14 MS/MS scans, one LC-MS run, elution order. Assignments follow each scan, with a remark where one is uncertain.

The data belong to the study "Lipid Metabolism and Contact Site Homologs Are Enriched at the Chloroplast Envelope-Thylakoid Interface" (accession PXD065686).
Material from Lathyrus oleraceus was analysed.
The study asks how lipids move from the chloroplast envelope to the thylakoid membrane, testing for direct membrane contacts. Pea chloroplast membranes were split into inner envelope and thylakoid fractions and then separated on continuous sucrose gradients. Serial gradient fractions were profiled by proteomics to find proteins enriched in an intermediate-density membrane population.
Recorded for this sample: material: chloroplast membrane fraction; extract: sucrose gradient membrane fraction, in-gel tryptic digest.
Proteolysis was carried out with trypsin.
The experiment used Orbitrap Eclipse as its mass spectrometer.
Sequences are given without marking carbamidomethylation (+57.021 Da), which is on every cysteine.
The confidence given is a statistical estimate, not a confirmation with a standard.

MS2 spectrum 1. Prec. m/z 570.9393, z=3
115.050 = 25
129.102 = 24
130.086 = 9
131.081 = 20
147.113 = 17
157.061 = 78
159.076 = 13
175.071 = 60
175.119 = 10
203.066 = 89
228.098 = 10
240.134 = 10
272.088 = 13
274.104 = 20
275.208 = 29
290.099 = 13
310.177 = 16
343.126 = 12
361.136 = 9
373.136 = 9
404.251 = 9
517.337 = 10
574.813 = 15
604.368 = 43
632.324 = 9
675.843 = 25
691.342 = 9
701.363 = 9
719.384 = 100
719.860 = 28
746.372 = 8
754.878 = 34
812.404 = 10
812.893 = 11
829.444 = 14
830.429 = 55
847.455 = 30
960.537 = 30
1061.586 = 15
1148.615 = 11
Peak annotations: {"147.113": "y1", "275.208": "y2", "404.251": "y3", "517.337": "y4", "604.368": "y5", "847.455": "y7", "960.537": "y8", "1061.586": "y9", "1148.615": "y10", "574.813": "y10(2+)", "632.324": "y11(2+)", "675.843": "y12(2+)", "754.878": "y14(2+)", "203.066": "b2", "274.104": "b3", "361.136": "b4", "129.102": "y1-H2O", "130.086": "y1-NH3", "829.444": "y7-H2O", "830.429": "y7-NH3", "343.126": "b4-H2O", "175.071": "a2", "131.081": "int. AS-CO", "159.076": "int. AS", "272.088": "int. SSD-H2O", "290.099": "int. SSD"}
Interpretation: SDASSDSTLQN(+0.98)SLEKK
Confidence in the match: very strong, 98%
Modified residues: deamidation on N11; Chemical formula: C68H115N19O32; Precursor mass error: +0.3 ppm; Share of listed intensity explained: 65%; Measured neutral mass: 1709.796 Da; Order taken from the database: S1-D2, Q10-N11

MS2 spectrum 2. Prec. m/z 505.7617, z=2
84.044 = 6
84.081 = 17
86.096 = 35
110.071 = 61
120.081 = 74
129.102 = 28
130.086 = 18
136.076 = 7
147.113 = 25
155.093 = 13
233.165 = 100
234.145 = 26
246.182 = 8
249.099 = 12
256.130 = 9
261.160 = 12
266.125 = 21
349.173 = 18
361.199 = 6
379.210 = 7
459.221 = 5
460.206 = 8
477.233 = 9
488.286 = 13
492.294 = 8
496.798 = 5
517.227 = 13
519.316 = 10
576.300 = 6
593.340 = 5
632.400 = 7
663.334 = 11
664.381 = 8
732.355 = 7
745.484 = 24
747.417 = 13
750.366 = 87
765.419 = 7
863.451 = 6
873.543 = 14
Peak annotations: {"147.113": "y1", "234.145": "y2", "349.173": "y3", "477.233": "y4", "576.300": "y5", "663.334": "y6", "750.366": "y7", "863.451": "y8", "261.160": "b2", "129.102": "y1-H2O", "130.086": "y1-NH3", "459.221": "y4-H2O", "460.206": "y4-NH3", "732.355": "y7-H2O", "233.165": "a2", "84.044": "imm. Q-NH3", "84.081": "imm. K-NH3", "86.096": "imm. L/I", "120.081": "imm. F"}
Interpretation: FISSVQN(+0.98)SK
Confidence in the match: very strong, 98%
Modified residues: deamidation on N7; Chemical formula: C44H71N11O16; Precursor mass error: +0.8 ppm; Share of listed intensity explained: 65%; From protein: Protein TRIGALACTOSYLDIACYLGLYCEROL 4, chloroplastic (KIW84_014172, A0A9D5BMH1); Organism: Pisum sativum; Measured neutral mass: 1009.509 Da; Order taken from the database: none

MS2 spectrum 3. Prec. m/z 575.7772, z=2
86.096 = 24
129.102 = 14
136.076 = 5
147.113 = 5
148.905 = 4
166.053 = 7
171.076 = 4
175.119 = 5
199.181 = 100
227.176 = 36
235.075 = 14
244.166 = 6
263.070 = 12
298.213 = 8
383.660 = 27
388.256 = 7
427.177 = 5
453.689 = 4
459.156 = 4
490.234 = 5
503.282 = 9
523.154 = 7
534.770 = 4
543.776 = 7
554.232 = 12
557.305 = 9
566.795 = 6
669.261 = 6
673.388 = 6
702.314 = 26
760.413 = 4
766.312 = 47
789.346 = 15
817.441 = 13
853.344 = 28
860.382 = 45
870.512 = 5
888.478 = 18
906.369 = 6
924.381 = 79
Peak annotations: {"147.113": "y1", "244.166": "y2", "554.232": "y4", "669.261": "y5", "766.312": "y6", "383.660": "y6(2+)", "853.344": "y7", "427.177": "y7(2+)", "924.381": "y8", "227.176": "b2", "298.213": "b3", "129.102": "y1-H2O", "490.234": "y4-CH4SO", "702.314": "y6-CH4SO", "789.346": "y7-CH4SO", "860.382": "y8-CH4SO", "906.369": "y8-H2O", "453.689": "y8-H2O(2+)", "199.181": "a2", "543.776": "precursor-CH4SO(2+)", "235.075": "int. DM(+15.99)-CO", "263.070": "int. DM(+15.99)", "523.154": "int. PDM(+15.99)M(+31.99)", "86.096": "imm. L/I"}
Interpretation: LIASPDM(+15.99)M(+31.99)PK
Confidence in the match: strong, 90%
Modified residues: oxidation on M7 and dioxidation on M8; Chemical formula: C48H83N11O17S2; Precursor mass error: -1.0 ppm; Share of listed intensity explained: 83%; Measured neutral mass: 1149.540 Da; Order taken from the database: M7-M8

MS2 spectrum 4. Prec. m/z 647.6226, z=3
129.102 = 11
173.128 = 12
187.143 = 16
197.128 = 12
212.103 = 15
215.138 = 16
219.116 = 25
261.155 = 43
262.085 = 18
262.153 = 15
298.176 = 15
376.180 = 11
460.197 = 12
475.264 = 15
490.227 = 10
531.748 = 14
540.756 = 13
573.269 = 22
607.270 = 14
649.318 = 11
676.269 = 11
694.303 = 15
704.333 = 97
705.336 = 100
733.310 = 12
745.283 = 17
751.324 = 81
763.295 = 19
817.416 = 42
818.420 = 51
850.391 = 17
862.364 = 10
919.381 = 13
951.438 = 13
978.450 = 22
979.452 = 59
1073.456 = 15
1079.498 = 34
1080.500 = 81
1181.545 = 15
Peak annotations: {"261.155": "y2", "376.180": "y3", "607.270": "y6", "694.303": "y7", "751.324": "y8", "850.391": "y9", "951.438": "y10", "1079.498": "y12", "676.269": "b7", "763.295": "b8", "862.364": "b9", "919.381": "b10", "129.102": "y1-H2O", "733.310": "y8-H2O", "745.283": "b8-H2O", "1073.456": "b12-H2O", "219.116": "a2"}
Interpretation: M(+15.99)VGEGADSVGATVGSGSSN(+0.98)NK
Confidence in the match: strong, 95%
Modified residues: oxidation on M1 and deamidation on N19; Chemical formula: C75H125N23O35S; Precursor mass error: +1.6 ppm; Share of listed intensity explained: 35%; From protein: Uncharacterized protein (KIW84_071019, A0A9D4VH92); Organism: Pisum sativum; Measured neutral mass: 1939.846 Da; Order taken from the database: M1-D7, G16-S18, N20-K21

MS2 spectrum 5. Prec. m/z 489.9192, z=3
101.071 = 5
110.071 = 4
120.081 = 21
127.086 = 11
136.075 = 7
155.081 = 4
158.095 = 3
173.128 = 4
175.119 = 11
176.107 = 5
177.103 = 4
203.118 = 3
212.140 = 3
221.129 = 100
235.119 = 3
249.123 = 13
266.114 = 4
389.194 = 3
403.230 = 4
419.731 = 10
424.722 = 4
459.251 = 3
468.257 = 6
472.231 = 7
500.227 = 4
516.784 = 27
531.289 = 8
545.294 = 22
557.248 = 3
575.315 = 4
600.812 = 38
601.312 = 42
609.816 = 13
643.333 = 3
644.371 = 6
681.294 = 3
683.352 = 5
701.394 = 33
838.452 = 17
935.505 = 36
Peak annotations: {"175.119": "y1", "516.784": "y7(2+)", "545.294": "y8(2+)", "609.816": "y9(2+)", "683.352": "y10(2+)", "249.123": "b2", "158.095": "y1-NH3", "600.812": "y9-H2O(2+)", "221.129": "a2", "120.081": "imm. F", "601.312": "y9-H2O(2+) isotope"}
Interpretation: TFEGEMVWRRR as its M+1 isotope
Confidence in the match: strong, 95%
Modified residues: none; Chemical formula: C64H99N21O17S; Share of listed intensity explained: 59%; From protein: VDE lipocalin domain-containing protein (KIW84_071368, A0A9D4VIM2); Organism: Pisum sativum; Measured neutral mass: 1466.736 Da (M+1 peak); Order taken from the database: E5-R10

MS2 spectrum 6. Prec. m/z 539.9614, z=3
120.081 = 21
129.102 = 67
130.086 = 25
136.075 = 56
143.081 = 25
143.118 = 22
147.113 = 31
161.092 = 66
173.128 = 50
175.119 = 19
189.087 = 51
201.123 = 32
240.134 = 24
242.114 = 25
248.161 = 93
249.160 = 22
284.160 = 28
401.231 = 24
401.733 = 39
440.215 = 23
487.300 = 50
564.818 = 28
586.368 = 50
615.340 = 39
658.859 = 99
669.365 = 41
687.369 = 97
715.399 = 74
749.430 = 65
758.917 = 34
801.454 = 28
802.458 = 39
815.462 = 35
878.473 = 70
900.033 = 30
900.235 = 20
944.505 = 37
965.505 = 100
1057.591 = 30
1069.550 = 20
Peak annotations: {"147.113": "y1", "248.161": "y2", "687.369": "y6", "815.462": "y7", "944.505": "y8", "1057.591": "y9", "564.818": "y10(2+)", "615.340": "y11(2+)", "658.859": "y12(2+)", "715.399": "y13(2+)", "758.917": "y14(2+)", "189.087": "b2", "129.102": "y1-H2O", "130.086": "y1-NH3", "284.160": "b3-H2O", "161.092": "a2", "173.128": "int. SL-CO", "201.123": "int. SL", "440.215": "int. PLNN(+0.98)"}
Interpretation: TSLSTALEKPLNN(+0.98)TK
Confidence in the match: moderate, 80%
Alternative assignments: TSLSTALEKPLN(+0.98)NTK (very weak, 15%)
The fragments leave the site open.
From protein: DUF1995 domain-containing protein (KIW84_057013, A0A9D4X4Q5); Organism: Pisum sativum; Measured neutral mass: 1616.862 Da

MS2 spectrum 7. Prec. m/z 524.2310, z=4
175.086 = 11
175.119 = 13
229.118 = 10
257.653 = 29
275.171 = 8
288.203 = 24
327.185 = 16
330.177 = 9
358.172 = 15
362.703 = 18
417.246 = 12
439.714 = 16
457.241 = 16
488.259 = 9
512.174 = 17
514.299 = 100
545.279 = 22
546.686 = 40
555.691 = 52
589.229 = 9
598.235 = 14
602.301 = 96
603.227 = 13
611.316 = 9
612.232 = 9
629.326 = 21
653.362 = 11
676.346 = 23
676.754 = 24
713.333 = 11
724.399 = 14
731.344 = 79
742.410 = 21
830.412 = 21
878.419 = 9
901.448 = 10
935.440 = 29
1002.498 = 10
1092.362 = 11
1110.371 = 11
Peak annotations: {"175.119": "y1", "288.203": "y2", "417.246": "y3", "514.299": "y4", "257.653": "y4(2+)", "629.326": "y5", "742.410": "y6", "512.174": "b9(2+)", "1110.371": "b10", "555.691": "b10(2+)", "612.232": "b11(2+)", "676.754": "b12(2+)", "611.316": "y5-H2O", "724.399": "y6-H2O", "362.703": "y6-H2O(2+)", "1092.362": "b10-H2O", "546.686": "b10-H2O(2+)", "603.227": "b11-H2O(2+)", "229.118": "int. ID"}
Interpretation: SSN(+0.98)HNHDDDSIEIDPELR
Confidence in the match: weak, 45%
Alternative assignments: SSNHN(+0.98)HDDDSIEIDPELR (weak, 45%)
The fragments leave the site open.
From protein: Uncharacterized protein (KIW84_076220, A0A9D4VXI3); Organism: Pisum sativum; Measured neutral mass: 2092.895 Da

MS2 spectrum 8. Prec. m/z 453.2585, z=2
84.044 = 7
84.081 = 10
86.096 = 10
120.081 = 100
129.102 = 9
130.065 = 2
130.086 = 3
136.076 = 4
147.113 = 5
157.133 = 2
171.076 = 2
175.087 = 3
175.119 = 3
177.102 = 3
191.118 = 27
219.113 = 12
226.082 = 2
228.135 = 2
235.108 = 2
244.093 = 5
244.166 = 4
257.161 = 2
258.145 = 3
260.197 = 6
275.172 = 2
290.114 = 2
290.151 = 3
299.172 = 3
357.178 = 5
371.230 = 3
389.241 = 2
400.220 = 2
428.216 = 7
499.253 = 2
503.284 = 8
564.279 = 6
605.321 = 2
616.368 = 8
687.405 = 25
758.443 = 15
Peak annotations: {"147.113": "y1", "260.197": "y2", "389.241": "y3", "503.284": "y4", "616.368": "y5", "687.405": "y6", "758.443": "y7", "219.113": "b2", "290.151": "b3", "129.102": "y1-H2O", "130.086": "y1-NH3", "371.230": "y3-H2O", "191.118": "a2", "228.135": "int. LN", "244.093": "int. NQ(+0.98)", "299.172": "int. ALN", "357.178": "int. LNQ(+0.98)", "428.216": "int. ALNQ(+0.98)", "84.081": "imm. K-NH3", "86.096": "imm. L/I", "120.081": "imm. F"}
Interpretation: FAALNQ(+0.98)LK
Confidence in the match: moderate, 80%
Alternative assignments: FAALN(+0.98)QLK (very weak, 15%)
The fragments leave the site open.
Measured neutral mass: 904.502 Da

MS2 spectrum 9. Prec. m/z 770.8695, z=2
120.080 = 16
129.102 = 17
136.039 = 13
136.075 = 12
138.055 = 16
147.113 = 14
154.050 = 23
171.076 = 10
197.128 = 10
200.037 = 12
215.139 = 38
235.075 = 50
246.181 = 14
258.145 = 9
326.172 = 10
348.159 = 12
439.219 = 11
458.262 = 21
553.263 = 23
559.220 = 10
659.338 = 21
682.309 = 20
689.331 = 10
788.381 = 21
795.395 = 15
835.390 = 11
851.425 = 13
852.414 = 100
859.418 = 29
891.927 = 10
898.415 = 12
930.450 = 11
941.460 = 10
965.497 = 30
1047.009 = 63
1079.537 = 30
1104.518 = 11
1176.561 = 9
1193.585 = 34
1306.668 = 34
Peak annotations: {"147.113": "y1", "439.219": "y3", "553.263": "y4", "682.309": "y5", "795.395": "y6", "852.414": "y7", "965.497": "y8", "1079.537": "y9", "1193.585": "y10", "1306.668": "y11", "235.075": "b2", "348.159": "b3", "689.331": "b6", "129.102": "y1-H2O", "258.145": "y2-H2O", "835.390": "y7-NH3", "1176.561": "y10-NH3", "171.076": "b2-CH4SO", "559.220": "b5-NH3", "136.075": "imm. Y"}
Interpretation: SM(+15.99)LNNLGLQ(+0.98)NYEK
Confidence in the match: strong, 95%
Modified residues: oxidation on M2 and deamidation on Q9; Chemical formula: C65H105N17O24S; Precursor mass error: +0.3 ppm; Share of listed intensity explained: 55%; From protein: SAM domain-containing protein (KIW84_052208, A0A9D4WM32); Organism: Pisum sativum; Measured neutral mass: 1539.724 Da; Order taken from the database: S1-M2, Y11-E12

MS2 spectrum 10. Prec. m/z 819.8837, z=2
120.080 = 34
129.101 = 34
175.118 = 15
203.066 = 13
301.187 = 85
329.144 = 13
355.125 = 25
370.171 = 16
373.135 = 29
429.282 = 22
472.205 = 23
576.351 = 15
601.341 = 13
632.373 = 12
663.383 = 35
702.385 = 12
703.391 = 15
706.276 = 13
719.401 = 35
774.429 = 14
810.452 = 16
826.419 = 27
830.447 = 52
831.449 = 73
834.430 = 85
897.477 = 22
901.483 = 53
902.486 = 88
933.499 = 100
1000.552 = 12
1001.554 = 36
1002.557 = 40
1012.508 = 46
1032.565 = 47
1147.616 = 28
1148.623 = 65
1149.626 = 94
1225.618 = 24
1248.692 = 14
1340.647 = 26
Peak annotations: {"175.118": "y1", "632.373": "y6", "719.401": "y7", "834.430": "y8", "933.499": "y9", "1032.565": "y10", "329.144": "int. N(+0.98)NV", "120.080": "imm. F"}
Interpretation: FDDN(+0.98)NVVDSASTVVR
Confidence in the match: weak, 55%
Alternative assignments: FDDNN(+0.98)VVDSASTVVR (very weak, 35%); none of these (very weak, 10%)
The fragments leave the site open.
From protein: Nuclear transport factor 2 domain-containing protein (KIW84_035797, A0A9D4Y338); Organism: Pisum sativum; Measured neutral mass: 1637.753 Da

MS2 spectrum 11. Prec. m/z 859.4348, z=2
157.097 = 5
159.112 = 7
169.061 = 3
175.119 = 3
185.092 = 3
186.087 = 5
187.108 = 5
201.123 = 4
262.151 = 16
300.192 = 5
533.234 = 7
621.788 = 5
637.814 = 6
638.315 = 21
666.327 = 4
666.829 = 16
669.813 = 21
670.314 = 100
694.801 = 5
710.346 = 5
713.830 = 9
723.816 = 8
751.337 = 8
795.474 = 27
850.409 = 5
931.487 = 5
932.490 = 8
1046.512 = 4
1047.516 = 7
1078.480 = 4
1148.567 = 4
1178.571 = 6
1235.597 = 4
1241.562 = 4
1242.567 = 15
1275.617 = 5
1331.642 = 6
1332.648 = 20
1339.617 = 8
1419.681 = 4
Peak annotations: {"175.119": "y1", "931.487": "y8", "1046.512": "y9", "1331.642": "y12", "666.327": "y12(2+)", "187.108": "b2", "300.192": "b3", "159.112": "a2"}
Interpretation: SVLSPSTN(+0.98)SLVDDQVR
Confidence in the match: strong, 85%
Alternative assignments: none of these (very weak, 15%)
Modified residues: deamidation on N8; Chemical formula: C71H120N20O29; Precursor mass error: +1.2 ppm; Share of listed intensity explained: 10%; From protein: SLH domain-containing protein (KIW84_012805, A0A9D5BIE7); Organism: Pisum sativum; Measured neutral mass: 1716.855 Da; Order taken from the database: S1-V2, P5-T7, S9-V15

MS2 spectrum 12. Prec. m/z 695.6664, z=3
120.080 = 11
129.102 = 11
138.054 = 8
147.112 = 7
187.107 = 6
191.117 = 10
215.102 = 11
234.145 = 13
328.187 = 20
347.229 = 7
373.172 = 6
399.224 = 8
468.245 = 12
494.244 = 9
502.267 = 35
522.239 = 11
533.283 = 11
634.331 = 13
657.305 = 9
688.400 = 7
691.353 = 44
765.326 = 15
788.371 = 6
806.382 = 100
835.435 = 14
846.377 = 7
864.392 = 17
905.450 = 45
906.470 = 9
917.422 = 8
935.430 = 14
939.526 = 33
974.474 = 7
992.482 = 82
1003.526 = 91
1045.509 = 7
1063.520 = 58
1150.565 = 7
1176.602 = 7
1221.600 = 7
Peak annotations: {"147.112": "y1", "234.145": "y2", "347.229": "y3", "688.400": "y6", "1150.565": "y10", "1221.600": "y11", "522.239": "b5", "765.326": "b8", "864.392": "b9", "935.430": "b10", "129.102": "y1-H2O", "846.377": "b9-H2O", "917.422": "b10-H2O", "191.117": "a2", "494.244": "a5", "120.080": "imm. F"}
Interpretation: AFM(+15.99)GVGEGVAMPAM(+31.99)NNILSK
Confidence in the match: very weak, 30%
Alternative assignments: AFM(+15.99)GVGEGVAM(+31.99)PAMNNILSK (very weak, 10%); none of these (weak, 60%)
The fragments leave the site open.
Measured neutral mass: 2083.977 Da

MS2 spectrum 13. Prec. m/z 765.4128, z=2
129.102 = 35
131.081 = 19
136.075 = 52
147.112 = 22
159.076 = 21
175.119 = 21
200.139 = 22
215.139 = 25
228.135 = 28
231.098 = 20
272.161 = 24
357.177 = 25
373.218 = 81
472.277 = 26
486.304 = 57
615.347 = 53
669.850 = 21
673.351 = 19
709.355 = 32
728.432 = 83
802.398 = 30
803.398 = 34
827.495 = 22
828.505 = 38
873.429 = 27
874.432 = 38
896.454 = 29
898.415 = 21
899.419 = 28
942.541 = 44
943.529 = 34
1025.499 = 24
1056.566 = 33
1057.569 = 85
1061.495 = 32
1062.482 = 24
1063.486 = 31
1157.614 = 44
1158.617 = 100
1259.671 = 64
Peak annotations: {"175.119": "y1", "373.218": "y3", "486.304": "y4", "615.347": "y5", "728.432": "y6", "827.495": "y7", "942.541": "y8", "1056.566": "y9", "159.076": "b2", "272.161": "b3", "802.398": "b8", "1157.614": "b11", "131.081": "a2"}
Interpretation: SALTTNN(+0.98)VIELPTR
Confidence in the match: strong, 90%
Alternative assignments: SALTTN(+0.98)NVIELPTR (very weak, 5%)
The fragments leave the site open.
Modified residues: deamidation on N7; Chemical formula: C65H112N18O24; Precursor mass error: +0.9 ppm; Share of listed intensity explained: 36%; From protein: Protein hhl1 (KIW84_052824, A0A9D4WT78); Organism: Pisum sativum; Measured neutral mass: 1528.811 Da; Order taken from the database: S1-A2, P12-T13

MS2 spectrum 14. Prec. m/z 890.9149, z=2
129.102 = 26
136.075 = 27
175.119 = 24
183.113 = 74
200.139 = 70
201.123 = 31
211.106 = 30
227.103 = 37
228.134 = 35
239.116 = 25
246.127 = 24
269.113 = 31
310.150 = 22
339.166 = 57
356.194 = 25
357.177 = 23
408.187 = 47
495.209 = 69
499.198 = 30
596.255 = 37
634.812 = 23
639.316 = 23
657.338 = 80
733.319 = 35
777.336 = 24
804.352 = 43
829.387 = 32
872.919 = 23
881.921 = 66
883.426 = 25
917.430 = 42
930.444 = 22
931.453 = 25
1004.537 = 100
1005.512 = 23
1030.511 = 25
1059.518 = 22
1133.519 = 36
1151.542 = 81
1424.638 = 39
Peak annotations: {"269.113": "y2", "495.209": "y4", "596.255": "y5", "733.319": "y6", "804.352": "y7", "917.430": "y8", "1151.542": "y10", "1424.638": "y12", "357.177": "b3", "1133.519": "y10-H2O", "211.106": "b2-H2O", "339.166": "b3-H2O", "499.198": "b4-H2O", "1030.511": "b9-H2O", "634.812": "b11-H2O(2+)", "201.123": "a2", "881.921": "precursor-H2O(2+)", "200.139": "int. VQ-CO", "227.103": "int. PE", "228.134": "int. VQ", "239.116": "int. HT", "310.150": "int. AHT", "136.075": "imm. Y"}
Interpretation: Q(+0.98)VQCISFIAHTPESY
Confidence in the match: strong, 85%
Alternative assignments: QVQ(+0.98)CISFIAHTPESY (very weak, 10%)
The fragments leave the site open.
Modified residues: deamidation on Q1; Chemical formula: C79H117N19O26S; Precursor mass error: +0.8 ppm; Share of listed intensity explained: 60%; Measured neutral mass: 1779.815 Da; Order taken from the database: Q1-Q3, C4-I5, S6-F7, P12-E13, S14-Y15